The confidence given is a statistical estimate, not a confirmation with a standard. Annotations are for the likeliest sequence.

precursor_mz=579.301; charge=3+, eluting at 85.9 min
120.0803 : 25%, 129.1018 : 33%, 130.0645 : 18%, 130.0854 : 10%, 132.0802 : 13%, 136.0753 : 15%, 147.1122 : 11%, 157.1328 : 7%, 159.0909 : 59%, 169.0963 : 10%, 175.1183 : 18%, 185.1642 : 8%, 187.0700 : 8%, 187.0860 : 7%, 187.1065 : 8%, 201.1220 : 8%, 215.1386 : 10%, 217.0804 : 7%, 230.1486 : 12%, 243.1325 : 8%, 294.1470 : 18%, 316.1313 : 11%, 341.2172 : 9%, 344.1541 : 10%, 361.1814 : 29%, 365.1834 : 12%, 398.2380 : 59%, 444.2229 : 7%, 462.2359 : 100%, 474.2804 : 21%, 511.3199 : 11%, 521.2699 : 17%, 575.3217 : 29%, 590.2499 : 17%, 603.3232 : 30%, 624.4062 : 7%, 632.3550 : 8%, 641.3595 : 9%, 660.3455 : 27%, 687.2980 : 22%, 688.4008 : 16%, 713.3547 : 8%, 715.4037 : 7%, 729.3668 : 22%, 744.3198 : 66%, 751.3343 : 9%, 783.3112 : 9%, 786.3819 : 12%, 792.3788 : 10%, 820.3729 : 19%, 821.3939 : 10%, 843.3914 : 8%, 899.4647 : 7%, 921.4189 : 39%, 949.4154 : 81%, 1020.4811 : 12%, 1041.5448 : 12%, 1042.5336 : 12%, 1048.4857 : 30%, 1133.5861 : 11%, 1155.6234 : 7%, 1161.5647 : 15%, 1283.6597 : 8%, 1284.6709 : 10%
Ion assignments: y1 +K = 147.1122 | y2 +M(ox) = 294.1470 | y3 +A = 365.1834 | y4 +P = 462.2359 | y5 +I = 575.3217 | y6 +L = 688.4008 | b4 = 474.2804 | b5 +E = 603.3232 | b6 +G = 660.3455 | b7 +C(cam) = 820.3729 | b8 +E = 949.4154 | b9 +V = 1048.4857 | b10 +L = 1161.5647 | y1-H2O = 129.1018 | y1-NH3 = 130.0854 | y4-CH4SO = 398.2380 | y4-H2O = 444.2229 | y5-CH4SO = 511.3199 | y6-CH4SO = 624.4062 | b13-NH3++ = 713.3547 | b14-H2O++ = 786.3819 | a7 = 792.3788 | a8 = 921.4189 | int PA = 169.0963 | int EG = 187.0700 | int LE-CO = 215.1386 | int LE = 243.1325 | int PAM(ox) = 316.1313 | Imm-F = 120.0803
Candidates: {"RFGLEGC(cam)EVLIPAM(ox)K": 0.99}
Modified residues: carbamidomethylation on C7 and oxidation on M14
Theoretical neutral mass: 1734.8797 Da
Bonds covered: 11 of 14
Source protein: oxoglutarate dehydrogenase (succinyl-transferring) (MEDL_47223, A0A8S3TLU8)
Species: Mytilus edulis
Neutral mass: 1734.881 Da
Residues whose order the peaks leave open: R1-L4
Probable second peptide in the scan: TKEPHTYLAIEWVGPNDGER [z=4] - y1 = 175.1183 | b2 = 230.1486 | y3 = 361.1814 | y5 = 590.2499 | y6 = 687.2980 | y7 = 744.3198 | y8 = 843.3914 | b11 = 1283.6597

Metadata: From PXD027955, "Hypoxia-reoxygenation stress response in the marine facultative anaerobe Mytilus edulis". Source species: Mytilus edulis. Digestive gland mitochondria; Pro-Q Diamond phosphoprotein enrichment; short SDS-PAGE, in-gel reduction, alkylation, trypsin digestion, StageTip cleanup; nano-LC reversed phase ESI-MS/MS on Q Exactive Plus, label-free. Sample conditions: material: digestive gland mitochondria; extract: phosphoprotein enrichment; treatment: normoxic control. The proteins underwent trypsin digestion.